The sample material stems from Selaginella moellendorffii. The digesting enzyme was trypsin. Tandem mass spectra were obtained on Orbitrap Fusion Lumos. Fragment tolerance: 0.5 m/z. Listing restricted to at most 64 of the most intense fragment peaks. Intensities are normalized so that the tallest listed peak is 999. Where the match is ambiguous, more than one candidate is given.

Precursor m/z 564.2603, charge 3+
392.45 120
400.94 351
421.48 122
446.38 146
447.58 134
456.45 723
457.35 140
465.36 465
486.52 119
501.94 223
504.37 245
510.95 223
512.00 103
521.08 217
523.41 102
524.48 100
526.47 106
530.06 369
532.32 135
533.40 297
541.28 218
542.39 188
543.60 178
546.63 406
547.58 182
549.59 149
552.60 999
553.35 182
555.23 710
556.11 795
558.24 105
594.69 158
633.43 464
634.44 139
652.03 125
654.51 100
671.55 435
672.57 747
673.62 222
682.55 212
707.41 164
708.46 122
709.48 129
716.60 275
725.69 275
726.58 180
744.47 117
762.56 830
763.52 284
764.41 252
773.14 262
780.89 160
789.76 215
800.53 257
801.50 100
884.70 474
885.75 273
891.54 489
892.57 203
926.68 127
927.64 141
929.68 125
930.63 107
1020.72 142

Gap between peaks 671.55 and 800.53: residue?
Subtraction gives 128.98, which matches the residue mass of glutamate (E) (129.04).

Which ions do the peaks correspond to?
504.37 is y4 | 633.43 is y5 | 762.56 is y6 | 891.54 is y7 | 446.38 is y7++ | 510.95 is y8++ | 725.69 is y12++ | 789.76 is y13++ | 671.55 is b6 | 800.53 is b7 | 400.94 is b7++ | 465.36 is b8++ | 530.06 is b9++ | 773.14 is b13++ | 744.47 is y6-H2O | 456.45 is b8-H2O++ | 652.03 is b11++ or y11-H2O++ | 634.44 is y5 M+1 | 763.52 is y6 M+1 | 801.50 is b7 M+1 | 892.57 is y7 M+1

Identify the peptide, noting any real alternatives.
LKEDGQEEEEDLEK
Confidence: almost certain, 99%